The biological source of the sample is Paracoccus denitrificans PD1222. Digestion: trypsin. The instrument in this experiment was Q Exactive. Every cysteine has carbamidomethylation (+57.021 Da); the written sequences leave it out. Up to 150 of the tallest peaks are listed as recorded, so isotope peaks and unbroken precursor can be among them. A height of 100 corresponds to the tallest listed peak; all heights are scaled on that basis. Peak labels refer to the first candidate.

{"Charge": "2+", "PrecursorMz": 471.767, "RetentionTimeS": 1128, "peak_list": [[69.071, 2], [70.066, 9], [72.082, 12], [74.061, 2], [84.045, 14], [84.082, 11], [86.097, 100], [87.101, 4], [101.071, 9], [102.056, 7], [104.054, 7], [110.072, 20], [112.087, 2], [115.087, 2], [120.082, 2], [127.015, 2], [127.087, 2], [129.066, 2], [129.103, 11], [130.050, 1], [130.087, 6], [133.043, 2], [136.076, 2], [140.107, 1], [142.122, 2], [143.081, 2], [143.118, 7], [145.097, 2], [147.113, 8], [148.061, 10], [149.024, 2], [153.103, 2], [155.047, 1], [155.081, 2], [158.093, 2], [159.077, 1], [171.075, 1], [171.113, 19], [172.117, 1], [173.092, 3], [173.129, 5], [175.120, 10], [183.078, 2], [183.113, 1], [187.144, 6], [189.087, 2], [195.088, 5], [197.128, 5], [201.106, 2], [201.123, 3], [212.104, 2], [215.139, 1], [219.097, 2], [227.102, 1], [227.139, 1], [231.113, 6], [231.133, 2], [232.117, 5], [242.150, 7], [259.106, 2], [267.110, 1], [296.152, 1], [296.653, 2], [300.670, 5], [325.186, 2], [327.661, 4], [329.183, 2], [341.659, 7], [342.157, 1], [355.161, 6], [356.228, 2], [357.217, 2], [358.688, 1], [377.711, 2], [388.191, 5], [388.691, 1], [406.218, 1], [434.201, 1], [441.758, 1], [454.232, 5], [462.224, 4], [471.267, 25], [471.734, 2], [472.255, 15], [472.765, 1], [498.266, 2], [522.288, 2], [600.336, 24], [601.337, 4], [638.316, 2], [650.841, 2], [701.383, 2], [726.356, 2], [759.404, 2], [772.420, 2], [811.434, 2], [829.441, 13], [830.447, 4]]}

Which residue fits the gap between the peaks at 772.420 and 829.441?
The observed gap, 57.021, agrees with the residue mass of glycine (G), 57.021.

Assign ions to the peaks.
ion	m/z
P immonium	70.07
V immonium	72.08
T immonium	74.06
E-H2O immonium	84.05
K-NH3 immonium	84.08
L/I immonium	86.10
L/I immonium M+1	87.10
Q immonium	101.07
E immonium	102.06
internal GA	129.07
y1-H2O	129.10
y1-NH3	130.09
a2	143.12
internal AT-CO	145.10
y1	147.11
b2-H2O	153.10
internal AT-H2O	155.08
b2	171.11
b2 M+1	172.12
internal AT	173.09
internal PE	227.10
b3	242.15
y5++	300.67
b4-H2O	325.19
internal PEQ	355.16
y3-H2O	356.23
y3-NH3	357.22
y7-H2O++	377.71
y8-H2O++	406.22
internal PEQV	454.23
y5	600.34
y5 M+1	601.34
y6	701.38
y7	772.42
y8-H2O	811.43
y8	829.44
y8 M+1	830.45

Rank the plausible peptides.
LGATPEQVK
Match confidence: 99%
Competing matches: none

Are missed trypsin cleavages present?
No site was missed.

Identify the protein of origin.
Aromatic-amino-acid aminotransferase (tyrB, P95468), residues 348 to 356.